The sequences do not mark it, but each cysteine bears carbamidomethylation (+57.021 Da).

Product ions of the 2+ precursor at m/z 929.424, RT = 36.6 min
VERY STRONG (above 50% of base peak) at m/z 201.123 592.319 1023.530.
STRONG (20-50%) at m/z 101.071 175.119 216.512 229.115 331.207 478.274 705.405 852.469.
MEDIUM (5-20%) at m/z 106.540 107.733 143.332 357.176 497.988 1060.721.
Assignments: 101.071 is imm Q, 175.119 is y1, 201.123 is a2, 229.115 is b2, 331.207 is y3, 357.176 is b3, 478.274 is y4, 592.319 is y5, 705.405 is y6, 852.469 is y7, 1023.530 is y9
Peptide call: DLQSDM(ox)EGNFINFGVR
Reliability: firm, 99%
Modified residues: oxidation on M6; Monoisotopic mass: 1856.8363 Da; Cleavages seen: 9 of 15; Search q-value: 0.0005; Taxon: Anncaliia algerae; Measured neutral mass: 1856.833 Da; Order taken from the database: D1-L2, S4-E7, G8-N9, G14-V15

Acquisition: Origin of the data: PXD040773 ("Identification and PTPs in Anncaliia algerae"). The sample material stems from Anncaliia algerae. Experimental condition: material: purified polar tubes from germinated spores; extract: sequential extract: 2.5% SDS, then 2.5% SDS with 100 mM DTT. The peptides result from digestion with trypsin. The mass spectrometer used was Q Exactive HF, with HCD as the fragmentation method.